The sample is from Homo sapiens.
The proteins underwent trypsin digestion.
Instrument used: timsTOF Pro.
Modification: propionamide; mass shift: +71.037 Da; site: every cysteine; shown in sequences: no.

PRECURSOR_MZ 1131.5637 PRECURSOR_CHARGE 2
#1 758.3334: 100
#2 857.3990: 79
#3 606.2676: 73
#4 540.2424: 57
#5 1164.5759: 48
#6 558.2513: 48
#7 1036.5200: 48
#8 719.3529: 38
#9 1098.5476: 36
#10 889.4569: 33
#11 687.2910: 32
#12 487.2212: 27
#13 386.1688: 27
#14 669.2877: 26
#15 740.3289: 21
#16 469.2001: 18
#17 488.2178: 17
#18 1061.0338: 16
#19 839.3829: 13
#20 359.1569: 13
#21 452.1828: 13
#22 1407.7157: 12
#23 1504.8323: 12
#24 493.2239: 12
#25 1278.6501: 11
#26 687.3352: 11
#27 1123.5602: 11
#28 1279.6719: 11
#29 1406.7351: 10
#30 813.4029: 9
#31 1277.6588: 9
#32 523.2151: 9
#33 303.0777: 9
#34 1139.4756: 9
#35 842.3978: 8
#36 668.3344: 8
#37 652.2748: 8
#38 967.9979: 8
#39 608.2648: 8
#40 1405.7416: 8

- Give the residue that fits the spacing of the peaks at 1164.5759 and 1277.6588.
  With a residue mass of 113.0841, leucine or isoleucine (L/I) matches the gap of 113.0829.

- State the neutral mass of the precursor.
  It is 2261.113 Da, since (m/z − 1.00728) × 2 gives that value.

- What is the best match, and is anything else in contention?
  [+42.0106]-TANGTAEAVQIQFGLINCGNK 99%

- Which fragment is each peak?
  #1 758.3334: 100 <b8>
#2 857.3990: 79 <b9>
#3 606.2676: 73 <y5>
#4 540.2424: 57 <b6-H2O>
#5 1164.5759: 48 <y10>
#6 558.2513: 48 <b6>
#7 1036.5200: 48 <y9>
#8 719.3529: 38 <y6>
#9 1098.5476: 36 <b11>
#10 889.4569: 33 <y8>
#11 687.2910: 32 <b7>
#12 487.2212: 27 <b5>
#13 386.1688: 27 <b4>
#14 669.2877: 26 <b7-H2O>
#15 740.3289: 21 <b8-H2O>
#16 469.2001: 18 <b5-H2O>
#17 488.2178: 17 <none>
#18 1061.0338: 16 <none>
#19 839.3829: 13 <b9-H2O>
#20 359.1569: 13 <internal-GTAE>
#21 452.1828: 13 <none>
#22 1407.7157: 12 <none>
#23 1504.8323: 12 <none>
#24 493.2239: 12 <none>
#25 1278.6501: 11 <none>
#26 687.3352: 11 <none>
#27 1123.5602: 11 <none>
#28 1279.6719: 11 <none>
#29 1406.7351: 10 <y12+i>
#30 813.4029: 9 <none>
#31 1277.6588: 9 <y11>
#32 523.2151: 9 <none>
#33 303.0777: 9 <none>
#34 1139.4756: 9 <none>
#35 842.3978: 8 <none>
#36 668.3344: 8 <none>
#37 652.2748: 8 <none>
#38 967.9979: 8 <none>
#39 608.2648: 8 <none>
#40 1405.7416: 8 <y12>